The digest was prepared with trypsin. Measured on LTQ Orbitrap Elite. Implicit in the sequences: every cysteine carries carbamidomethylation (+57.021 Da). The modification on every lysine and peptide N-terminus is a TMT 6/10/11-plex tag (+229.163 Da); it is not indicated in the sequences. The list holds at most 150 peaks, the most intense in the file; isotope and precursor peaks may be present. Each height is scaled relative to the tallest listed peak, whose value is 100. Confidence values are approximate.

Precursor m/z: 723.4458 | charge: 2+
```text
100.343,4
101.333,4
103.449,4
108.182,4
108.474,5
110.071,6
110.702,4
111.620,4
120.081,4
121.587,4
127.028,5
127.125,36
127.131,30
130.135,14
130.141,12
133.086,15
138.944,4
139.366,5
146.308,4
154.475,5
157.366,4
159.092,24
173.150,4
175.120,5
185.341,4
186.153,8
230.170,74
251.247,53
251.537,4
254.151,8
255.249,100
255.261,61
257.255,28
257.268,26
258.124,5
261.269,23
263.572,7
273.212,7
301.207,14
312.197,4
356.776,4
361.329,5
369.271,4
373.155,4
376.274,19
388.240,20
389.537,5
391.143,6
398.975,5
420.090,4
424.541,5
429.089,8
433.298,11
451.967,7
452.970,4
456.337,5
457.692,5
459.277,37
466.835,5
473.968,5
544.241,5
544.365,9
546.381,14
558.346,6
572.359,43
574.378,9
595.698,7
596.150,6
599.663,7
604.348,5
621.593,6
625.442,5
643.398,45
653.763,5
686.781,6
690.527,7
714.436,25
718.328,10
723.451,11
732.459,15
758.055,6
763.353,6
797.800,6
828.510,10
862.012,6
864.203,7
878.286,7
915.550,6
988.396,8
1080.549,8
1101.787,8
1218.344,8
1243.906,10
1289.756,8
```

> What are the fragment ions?
intact tag	230.17
b5	643.40
b4	572.36
b3	459.28
reporter ion	127.13
reporter ion	127.13
b6	714.44
Imm-W	159.09
b2	388.24
y1	376.27
y4	732.46
b1	301.21
reporter ion	130.14
y3	546.38
reporter ion	130.14
p++	723.45
y2	433.30
a4	544.37
a1	273.21

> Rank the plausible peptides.
1. ASALAAWLGK 99%